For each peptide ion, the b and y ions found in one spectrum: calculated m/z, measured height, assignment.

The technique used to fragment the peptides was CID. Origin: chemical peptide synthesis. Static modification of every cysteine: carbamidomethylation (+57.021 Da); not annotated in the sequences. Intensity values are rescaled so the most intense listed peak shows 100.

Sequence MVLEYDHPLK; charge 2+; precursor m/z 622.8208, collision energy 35
pk 231.116 23 b2
pk 260.197 7 y2
pk 305.171 1 y5^2+
pk 344.200 10 b3
pk 357.250 23 y3
pk 451.224 2 y7^2+
pk 473.243 9 b4
pk 493.226 4 b8^2+
pk 494.309 20 y4
pk 507.766 100 y8^2+
pk 549.768 13 b9^2+
pk 557.301 17 y9^2+
pk 609.336 20 y5
pk 636.306 4 b5
pk 751.333 6 b6
pk 772.399 45 y6
pk 888.392 19 b7
pk 901.441 40 y7
pk 985.445 4 b8
pk 1014.525 67 y8
pk 1098.529 12 b9
pk 1113.594 4 y9

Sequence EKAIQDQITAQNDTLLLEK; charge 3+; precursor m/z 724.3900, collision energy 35
pk 221.637 1 b4^2+
pk 258.145 11 b2
pk 276.155 17 y2
pk 308.207 1 y5^2+
pk 329.182 5 b3
pk 343.179 3 b6^2+
pk 389.239 36 y3
pk 407.209 3 b7^2+
pk 416.245 1 y7^2+
pk 442.266 11 b4
pk 463.751 7 b8^2+
pk 473.266 4 y8^2+
pk 502.324 33 y4
pk 514.275 22 b9^2+
pk 537.295 22 y9^2+
pk 549.793 16 b10^2+
pk 570.325 15 b5
pk 572.814 28 y10^2+
pk 613.822 49 b11^2+
pk 615.408 28 y5
pk 623.338 65 y11^2+
pk 670.844 24 b12^2+
pk 679.880 24 y12^2+
pk 685.352 13 b6
pk 716.455 30 y6
pk 728.357 1 b13^2+
pk 743.909 10 y13^2+
pk 778.881 11 b14^2+
pk 801.423 22 y14^2+
pk 813.410 26 b7
pk 831.482 58 y7
pk 835.423 29 b15^2+
pk 865.452 30 y15^2+
pk 891.965 54 b16^2+
pk 921.994 5 y16^2+
pk 926.494 46 b8
pk 945.525 100 y8
pk 957.513 11 y17^2+
pk 1021.560 2 y18^2+
pk 1027.542 27 b9
pk 1073.584 68 y9
pk 1098.579 24 b10
pk 1144.621 35 y10
pk 1226.638 4 b11
pk 1245.668 31 y11
pk 1340.680 1 b12
pk 1358.753 2 y12
pk 1455.707 1 b13
pk 1486.811 1 y13
pk 1556.755 1 b14

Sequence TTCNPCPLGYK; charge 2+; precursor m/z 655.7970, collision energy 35
pk 203.103 2 b2
pk 289.171 1 y5^2+
pk 310.176 5 y2
pk 363.133 3 b3
pk 367.198 20 y3
pk 369.186 1 y6^2+
pk 417.713 1 y7^2+
pk 477.176 18 b4
pk 480.282 1 y4
pk 554.749 100 y9^2+
pk 574.229 5 b5
pk 577.334 21 y5
pk 605.273 7 y10^2+
pk 734.260 7 b6
pk 737.365 7 y6
pk 831.312 1 b7
pk 834.418 92 y7
pk 944.396 10 b8
pk 948.461 39 y8
pk 1001.418 4 b9
pk 1108.491 23 y9
pk 1164.481 8 b10
pk 1209.539 1 y10

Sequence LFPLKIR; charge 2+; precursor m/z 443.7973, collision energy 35
pk 175.119 1 y1
pk 261.160 12 b2
pk 265.195 1 y4^2+
pk 288.203 4 y2
pk 300.199 1 b5^2+
pk 313.721 100 y5^2+
pk 356.741 1 b6^2+
pk 358.213 1 b3
pk 387.255 9 y6^2+
pk 416.298 15 y3
pk 471.297 1 b4
pk 529.382 2 y4
pk 599.392 1 b5
pk 626.435 57 y5
pk 712.476 1 b6
pk 773.503 1 y6

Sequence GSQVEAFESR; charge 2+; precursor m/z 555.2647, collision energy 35
pk 175.119 3 y1
pk 262.151 20 y2
pk 273.119 19 b3
pk 369.674 1 y6^2+
pk 372.188 36 b4
pk 391.194 35 y3
pk 483.238 47 y8^2+
pk 501.230 33 b5
pk 526.754 2 y9^2+
pk 538.262 58 y4
pk 572.267 26 b6
pk 609.299 63 y5
pk 719.336 24 b7
pk 738.342 100 y6
pk 837.410 52 y7
pk 848.378 19 b8
pk 935.411 6 b9
pk 965.469 1 y8

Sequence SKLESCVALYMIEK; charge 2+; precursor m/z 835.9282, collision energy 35
pk 276.155 11 y2
pk 329.218 11 b3
pk 389.239 13 y3
pk 434.236 1 y7^2+
pk 438.218 1 b8^2+
pk 458.261 19 b4
pk 520.280 40 y4
pk 545.293 11 b5
pk 563.785 2 y9^2+
pk 576.292 6 b10^2+
pk 607.301 2 y10^2+
pk 641.812 4 b11^2+
pk 683.343 55 y5
pk 698.354 4 b12^2+
pk 705.324 14 b6
pk 728.365 8 y12^2+
pk 792.412 20 y13^2+
pk 796.427 41 y6
pk 804.392 56 b7
pk 867.464 71 y7
pk 875.429 16 b8
pk 966.533 28 y8
pk 988.513 38 b9
pk 1126.563 45 y9
pk 1151.577 37 b10
pk 1213.596 100 y10
pk 1282.617 25 b11
pk 1342.638 71 y11
pk 1395.701 35 b12
pk 1455.722 77 y12
pk 1524.744 24 b13

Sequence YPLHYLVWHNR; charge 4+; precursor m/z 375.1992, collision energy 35
pk 145.085 1 y2^2+
pk 175.119 1 y1
pk 213.614 1 y3^2+
pk 237.794 1 y5^3+
pk 256.137 2 b4^2+
pk 261.123 1 b2
pk 289.162 2 y2
pk 306.654 2 y4^2+
pk 329.843 3 y7^3+
pk 337.668 1 b5^2+
pk 356.188 3 y5^2+
pk 403.878 1 b9^3+
pk 412.730 1 y6^2+
pk 413.224 17 y9^3+
pk 426.221 2 y3
pk 443.745 1 b7^2+
pk 445.575 100 y10^3+
pk 494.262 11 y7^2+
pk 511.266 2 b4
pk 536.784 1 b8^2+
pk 562.791 8 y8^2+
pk 612.300 2 y4
pk 619.333 1 y9^2+
pk 667.859 1 y10^2+
pk 674.330 1 b5
pk 711.369 1 y5
pk 787.414 1 b6
pk 824.453 1 y6
pk 886.482 1 b7
pk 987.516 1 y7

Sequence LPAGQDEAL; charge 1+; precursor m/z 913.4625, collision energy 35
pk 282.181 3 b3
pk 332.182 1 y3
pk 339.203 2 b4
pk 447.209 1 y4
pk 467.261 23 b5
pk 575.267 3 y5
pk 582.288 76 b6
pk 632.289 11 y6
pk 703.326 10 y7
pk 711.331 57 b7
pk 782.368 100 b8
pk 800.378 87 y8

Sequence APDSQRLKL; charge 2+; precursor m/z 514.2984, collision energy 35
pk 169.097 2 b2
pk 260.197 6 y2
pk 265.195 1 y4^2+
pk 284.124 8 b3
pk 328.162 1 b6^2+
pk 329.224 1 y5^2+
pk 371.156 3 b4
pk 372.740 10 y6^2+
pk 373.281 4 y3
pk 384.704 4 b7^2+
pk 430.253 24 y7^2+
pk 448.751 100 b8^2+
pk 478.780 56 y8^2+
pk 499.215 2 b5
pk 529.382 3 y4
pk 655.316 4 b6
pk 657.441 3 y5
pk 744.473 14 y6
pk 768.400 17 b7
pk 859.500 13 y7
pk 896.495 13 b8
pk 956.552 1 y8

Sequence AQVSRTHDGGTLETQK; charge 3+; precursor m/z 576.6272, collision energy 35
pk 200.103 8 b2
pk 253.134 1 y4^2+
pk 271.656 1 b5^2+
pk 275.171 1 y2
pk 299.171 2 b3
pk 322.180 1 b6^2+
pk 360.200 1 y6^2+
pk 376.219 8 y3
pk 386.203 1 b4
pk 388.711 1 y7^2+
pk 390.709 5 b7^2+
pk 417.222 1 y8^2+
pk 448.223 13 b8^2+
pk 476.733 3 b9^2+
pk 505.244 7 b10^2+
pk 505.262 7 y4
pk 542.305 3 b5
pk 543.265 5 y10^2+
pk 555.768 20 b11^2+
pk 593.789 1 y11^2+
pk 612.310 4 b12^2+
pk 618.346 4 y5
pk 643.352 3 b6
pk 671.839 2 y12^2+
pk 676.831 15 b13^2+
pk 715.355 32 y13^2+
pk 719.393 5 y6
pk 727.355 4 b14^2+
pk 764.889 100 y14^2+
pk 776.415 4 y7
pk 780.411 3 b7
pk 791.384 10 b15^2+
pk 828.919 1 y15^2+
pk 833.436 16 y8
pk 895.438 1 b8
pk 948.463 7 y9
pk 952.460 1 b9
pk 1009.481 1 b10
pk 1110.529 1 b11
pk 1186.570 1 y11
pk 1223.613 1 b12
pk 1352.655 1 b13

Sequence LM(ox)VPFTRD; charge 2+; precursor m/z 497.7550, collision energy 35
pk 261.127 40 b2
pk 290.146 2 y2
pk 318.161 1 y5^2+
pk 360.195 41 b3
pk 367.695 2 y6^2+
pk 391.194 2 y3
pk 431.236 10 b7^2+
pk 441.213 3 y7^2+
pk 457.248 1 b4
pk 538.262 2 y4
pk 604.316 1 b5
pk 635.315 100 y5
pk 705.364 1 b6
pk 734.383 49 y6
pk 861.465 1 b7
pk 881.419 1 y7

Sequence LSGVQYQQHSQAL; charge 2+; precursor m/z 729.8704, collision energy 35
pk 203.139 1 y2
pk 258.145 2 b3
pk 331.198 1 y3
pk 342.177 1 y6^2+
pk 357.213 7 b4
pk 406.206 1 y7^2+
pk 418.230 2 y4
pk 485.272 8 b5
pk 487.738 1 y8^2+
pk 521.259 2 b9^2+
pk 551.767 7 y9^2+
pk 555.289 19 y5
pk 564.775 14 b10^2+
pk 601.302 4 y10^2+
pk 628.805 61 b11^2+
pk 629.812 20 y11^2+
pk 648.335 12 b6
pk 664.323 100 b12^2+
pk 673.328 12 y12^2+
pk 683.347 11 y6
pk 776.394 10 b7
pk 811.406 19 y7
pk 904.452 8 b8
pk 974.469 42 y8
pk 1041.511 11 b9
pk 1102.528 31 y9
pk 1128.543 7 b10
pk 1201.596 1 y10
pk 1256.602 4 b11
pk 1258.617 3 y11
pk 1327.639 1 b12
pk 1345.650 1 y12

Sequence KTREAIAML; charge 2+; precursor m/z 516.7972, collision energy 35
pk 230.150 1 b2
pk 258.150 1 b4^2+
pk 263.142 10 y2
pk 293.669 1 b5^2+
pk 334.180 2 y3
pk 350.211 4 b6^2+
pk 385.730 11 b7^2+
pk 386.251 11 b3
pk 402.226 6 y7^2+
pk 447.264 1 y4
pk 451.250 100 b8^2+
pk 586.331 4 b5
pk 647.343 1 y6
pk 699.415 20 b6
pk 770.452 26 b7
pk 803.444 2 y7
pk 901.492 6 b8
pk 904.492 7 y8

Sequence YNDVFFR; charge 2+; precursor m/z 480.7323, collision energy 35
pk 175.119 5 y1
pk 278.114 34 b2
pk 284.666 1 y4^2+
pk 322.187 18 y2
pk 342.179 1 y5^2+
pk 393.140 34 b3
pk 399.201 1 y6^2+
pk 469.256 87 y3
pk 492.209 9 b4
pk 568.324 31 y4
pk 639.277 4 b5
pk 683.351 100 y5
pk 786.346 3 b6
pk 797.394 15 y6